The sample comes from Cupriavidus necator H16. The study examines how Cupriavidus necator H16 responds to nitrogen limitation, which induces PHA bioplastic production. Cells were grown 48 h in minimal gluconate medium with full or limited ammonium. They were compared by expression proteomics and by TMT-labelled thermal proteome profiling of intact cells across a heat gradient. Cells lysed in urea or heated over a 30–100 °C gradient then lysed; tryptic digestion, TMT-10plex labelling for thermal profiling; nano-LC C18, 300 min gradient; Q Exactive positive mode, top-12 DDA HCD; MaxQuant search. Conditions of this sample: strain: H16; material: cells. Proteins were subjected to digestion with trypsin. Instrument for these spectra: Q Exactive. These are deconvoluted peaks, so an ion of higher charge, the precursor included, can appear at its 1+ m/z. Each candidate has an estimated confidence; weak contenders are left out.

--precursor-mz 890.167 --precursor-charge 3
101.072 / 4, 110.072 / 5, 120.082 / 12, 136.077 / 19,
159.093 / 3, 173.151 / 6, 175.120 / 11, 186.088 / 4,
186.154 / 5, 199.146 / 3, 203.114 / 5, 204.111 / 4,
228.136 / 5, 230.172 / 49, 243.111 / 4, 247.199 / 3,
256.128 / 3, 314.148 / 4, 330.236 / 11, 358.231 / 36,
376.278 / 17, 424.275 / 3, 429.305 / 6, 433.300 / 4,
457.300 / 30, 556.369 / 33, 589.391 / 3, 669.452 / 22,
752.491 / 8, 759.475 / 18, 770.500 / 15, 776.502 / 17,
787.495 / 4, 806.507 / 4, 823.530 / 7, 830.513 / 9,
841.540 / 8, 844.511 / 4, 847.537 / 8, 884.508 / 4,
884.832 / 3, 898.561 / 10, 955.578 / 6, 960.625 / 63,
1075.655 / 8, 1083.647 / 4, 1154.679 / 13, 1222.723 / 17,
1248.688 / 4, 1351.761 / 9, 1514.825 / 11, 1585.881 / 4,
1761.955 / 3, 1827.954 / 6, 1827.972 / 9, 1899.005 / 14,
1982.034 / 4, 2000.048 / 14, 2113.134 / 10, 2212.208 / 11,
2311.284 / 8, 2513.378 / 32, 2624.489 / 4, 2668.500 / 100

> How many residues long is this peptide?
Number of residues: 20.

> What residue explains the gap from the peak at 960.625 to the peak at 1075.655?
Difference 115.030, in line with aspartate (D) (residue mass 115.027).

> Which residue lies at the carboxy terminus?
Lysine, symbol K.

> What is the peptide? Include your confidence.
1. (+229.16)-QVVLTAGGQAYEFDIAPFRK(+229.16) | 0.99

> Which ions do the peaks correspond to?
101.072  Q immonium
120.082  F immonium
136.077  Y immonium
186.088  internal GQ
199.146  internal VV
230.172  whole tag
243.111  internal GGQ
314.148  internal AGGQ
330.236  a1
358.231  b1
376.278  y1
424.275  y5(2+)
429.305  a2
457.300  b2
556.369  b3
669.452  b4
752.491  b5-18
759.475  y4-17
770.500  b5
776.502  y4
823.530  b6-18
830.513  y5-17
841.540  b6
847.537  y5
898.561  b7
955.578  b8
960.625  y6
1075.655  y7
1083.647  b9
1154.679  b10
1222.723  y8
1351.761  y9
1514.825  y10
1585.881  y11
1827.954  y14
1899.005  y15
1982.034  y16-18
2000.048  y16
2113.134  y17
2212.208  y18
2311.284  y19
2668.500  precursor